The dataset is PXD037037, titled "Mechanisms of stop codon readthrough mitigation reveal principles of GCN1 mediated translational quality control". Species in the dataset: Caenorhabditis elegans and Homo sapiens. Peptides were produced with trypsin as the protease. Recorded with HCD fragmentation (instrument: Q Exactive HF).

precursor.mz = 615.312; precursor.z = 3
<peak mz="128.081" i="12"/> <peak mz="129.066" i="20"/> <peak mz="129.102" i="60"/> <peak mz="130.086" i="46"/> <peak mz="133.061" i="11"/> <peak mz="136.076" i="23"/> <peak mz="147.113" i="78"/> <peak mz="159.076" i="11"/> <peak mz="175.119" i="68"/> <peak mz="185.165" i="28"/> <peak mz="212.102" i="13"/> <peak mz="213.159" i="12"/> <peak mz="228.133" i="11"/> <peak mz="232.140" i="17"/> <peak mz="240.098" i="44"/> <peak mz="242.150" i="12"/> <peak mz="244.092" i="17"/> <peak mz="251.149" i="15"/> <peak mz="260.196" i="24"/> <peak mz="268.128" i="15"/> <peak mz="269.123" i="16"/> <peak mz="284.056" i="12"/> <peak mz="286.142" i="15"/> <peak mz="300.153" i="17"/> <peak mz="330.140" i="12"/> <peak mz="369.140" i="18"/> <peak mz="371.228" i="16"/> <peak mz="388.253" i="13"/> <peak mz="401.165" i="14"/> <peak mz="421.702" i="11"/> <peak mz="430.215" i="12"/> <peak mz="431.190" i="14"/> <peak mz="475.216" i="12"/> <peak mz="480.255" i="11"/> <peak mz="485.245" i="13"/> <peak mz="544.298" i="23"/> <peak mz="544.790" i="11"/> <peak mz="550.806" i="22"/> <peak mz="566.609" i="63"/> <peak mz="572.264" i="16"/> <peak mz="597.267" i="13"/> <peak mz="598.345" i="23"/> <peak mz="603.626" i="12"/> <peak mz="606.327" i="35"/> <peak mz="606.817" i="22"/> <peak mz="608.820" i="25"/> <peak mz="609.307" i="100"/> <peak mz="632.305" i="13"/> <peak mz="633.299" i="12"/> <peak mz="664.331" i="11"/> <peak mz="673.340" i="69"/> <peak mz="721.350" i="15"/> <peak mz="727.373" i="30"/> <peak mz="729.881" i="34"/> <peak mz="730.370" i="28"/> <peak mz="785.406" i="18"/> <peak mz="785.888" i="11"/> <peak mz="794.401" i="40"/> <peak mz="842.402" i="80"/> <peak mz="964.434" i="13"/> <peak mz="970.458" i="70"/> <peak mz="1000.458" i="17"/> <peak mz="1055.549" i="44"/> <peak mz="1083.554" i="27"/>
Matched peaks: 129.102: y1-H2O, 130.086: y1-NH3, 147.113: y1, 240.098: b2-NH3, 369.140: b3-NH3, 544.298: y8 2+, 608.820: y9 2+, 609.307: precursor-H2O 3+, 664.331: y10-H2O 2+, 673.340: y10 2+, 729.881: y11 2+, 785.888: y12-NH3 2+, 794.401: y12 2+
Best hit: QQEIEEQRLEEERK - 0.90
Monoisotopic mass: 1842.9072 Da
Matched intensity: 34%
Backbone bonds with an ion: 6 of 13
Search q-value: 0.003
Protein: UBX domain-containing protein 3 (ubxn-3, H2L056)
Location: 491-504
Organism: Caenorhabditis elegans
Residues the ladder does not order: Q7-R13
Further peaks fit a co-eluting peptide: ERAQLEDQIK (2+, m/z 615.33): 260.196: y2, 388.253: y3, 485.245: b4, 727.373: b6, 842.402: b7, 970.458: b8